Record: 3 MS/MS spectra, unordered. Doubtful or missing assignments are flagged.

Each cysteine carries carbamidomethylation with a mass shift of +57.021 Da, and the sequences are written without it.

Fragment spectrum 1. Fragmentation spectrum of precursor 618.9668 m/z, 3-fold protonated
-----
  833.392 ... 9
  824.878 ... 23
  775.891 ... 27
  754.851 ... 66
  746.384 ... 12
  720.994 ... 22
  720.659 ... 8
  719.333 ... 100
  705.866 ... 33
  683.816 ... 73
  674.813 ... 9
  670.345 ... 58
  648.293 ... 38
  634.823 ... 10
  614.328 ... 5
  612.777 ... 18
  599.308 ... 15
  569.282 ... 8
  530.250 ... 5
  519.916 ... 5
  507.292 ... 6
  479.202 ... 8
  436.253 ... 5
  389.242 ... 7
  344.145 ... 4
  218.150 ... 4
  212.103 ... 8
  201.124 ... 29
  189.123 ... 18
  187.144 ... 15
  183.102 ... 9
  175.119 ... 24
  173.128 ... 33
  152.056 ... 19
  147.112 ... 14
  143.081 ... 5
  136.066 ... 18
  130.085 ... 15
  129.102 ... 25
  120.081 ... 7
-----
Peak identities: 189.123 y2; 612.777 b11++; 648.293 b12++; 683.816 b13++; 719.333 b14++; 754.851 b15++; 479.202 b5-H3PO4; 833.392 b8-H3PO4; 599.308 b12-H3PO4++; 634.823 b13-H3PO4++; 674.813 b13-H2O++; 670.345 b14-H3PO4++; 705.866 b15-H3PO4++; 824.878 b17-H2O++; 143.081 int. AA; 173.128 int. SL-CO; 201.124 int. SL; 436.253 int. PPVAA; 507.292 int. PPVAAA
Suggested sequence: GSQHS(ph)PTRPPVAAAAASLG, 75%; else GS(ph)QHSPTRPPVAAAAASLG, 15%
Source protein: Glucocorticoid-induced transcript 1 protein (GLCCI1, Q86VQ1)
Protein positions: 75-93

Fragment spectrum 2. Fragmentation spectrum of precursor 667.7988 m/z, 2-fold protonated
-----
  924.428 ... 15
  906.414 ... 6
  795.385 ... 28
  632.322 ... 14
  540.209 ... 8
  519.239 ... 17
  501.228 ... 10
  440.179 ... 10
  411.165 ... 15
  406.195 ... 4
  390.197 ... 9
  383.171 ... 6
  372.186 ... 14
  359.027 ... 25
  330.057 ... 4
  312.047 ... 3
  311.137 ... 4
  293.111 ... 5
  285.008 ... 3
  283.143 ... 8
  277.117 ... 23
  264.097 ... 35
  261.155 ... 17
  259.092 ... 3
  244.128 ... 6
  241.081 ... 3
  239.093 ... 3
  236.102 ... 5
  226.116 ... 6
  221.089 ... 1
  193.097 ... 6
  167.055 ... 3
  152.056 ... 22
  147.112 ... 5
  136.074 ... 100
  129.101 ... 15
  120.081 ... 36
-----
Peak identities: 147.112 y1; 261.155 y2; 390.197 y3; 519.239 y4; 632.322 y5; 795.385 y6; 924.428 y7; 264.097 b2; 411.165 b3; 540.209 b4; 129.101 y1-H2O; 244.128 y2-NH3; 372.186 y3-H2O; 501.228 y4-H2O; 906.414 y7-H2O; 236.102 a2; 383.171 a3; 241.081 int. EE-H2O; 259.092 int. EE; 277.117 int. FE; 283.143 int. YF-CO; 293.111 int. EY; 311.137 int. YF; 406.195 int. EYI; 440.179 int. YFE; 120.081 Imm-F; 136.074 Imm-Y
Suggested sequence: (carb)-GYFEYIEENK, 90%
Precursor error: +0.3 ppm
Source protein: Heterogeneous nuclear ribonucleoprotein U (HNRNPU, Q00839)
Protein positions: 256-265

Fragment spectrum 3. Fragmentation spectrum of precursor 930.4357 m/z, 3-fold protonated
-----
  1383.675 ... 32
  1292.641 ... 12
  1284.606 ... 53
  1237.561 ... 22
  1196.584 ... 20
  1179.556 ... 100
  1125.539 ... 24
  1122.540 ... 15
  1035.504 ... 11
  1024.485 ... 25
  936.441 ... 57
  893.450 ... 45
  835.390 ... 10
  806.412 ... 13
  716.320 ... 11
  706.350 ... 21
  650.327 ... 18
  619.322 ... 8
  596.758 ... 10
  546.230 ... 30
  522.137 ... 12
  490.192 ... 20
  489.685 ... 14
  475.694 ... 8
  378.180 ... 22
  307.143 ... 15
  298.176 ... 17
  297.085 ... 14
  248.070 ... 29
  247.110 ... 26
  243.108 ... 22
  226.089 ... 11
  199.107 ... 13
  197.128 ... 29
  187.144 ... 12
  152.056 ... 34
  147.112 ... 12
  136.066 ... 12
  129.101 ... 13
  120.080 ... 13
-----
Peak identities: 650.327 y5; 806.412 y7; 893.450 y8; 1024.485 y9; 1125.539 y10; 1196.584 y11; 1179.556 y11-NH3; 197.128 b2-H3PO4; 298.176 b3-H3PO4; 1122.540 b22-H3PO4++
Suggested sequence: LT(ph)TPTYGDLN(deam)HLVSATMSGVTTCLR, 45%; else LTTPTYGDLNHLVS(ph)ATMSGVTTCLR selected as M+1, 20%; else LT(ph)TPTYGDLNHLVSATMSGVTTCLR selected as M+1, 10%; else LTTPTY(ph)GDLNHLVSATMSGVTTCLR selected as M+1, 5%

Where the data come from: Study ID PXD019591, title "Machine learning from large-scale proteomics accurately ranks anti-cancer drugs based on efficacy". The material is from Homo sapiens. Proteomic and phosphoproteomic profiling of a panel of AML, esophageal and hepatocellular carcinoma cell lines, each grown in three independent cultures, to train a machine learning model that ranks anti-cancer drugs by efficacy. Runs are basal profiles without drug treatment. Cleavage enzyme: trypsin. Note that the instrument was Q Exactive Plus.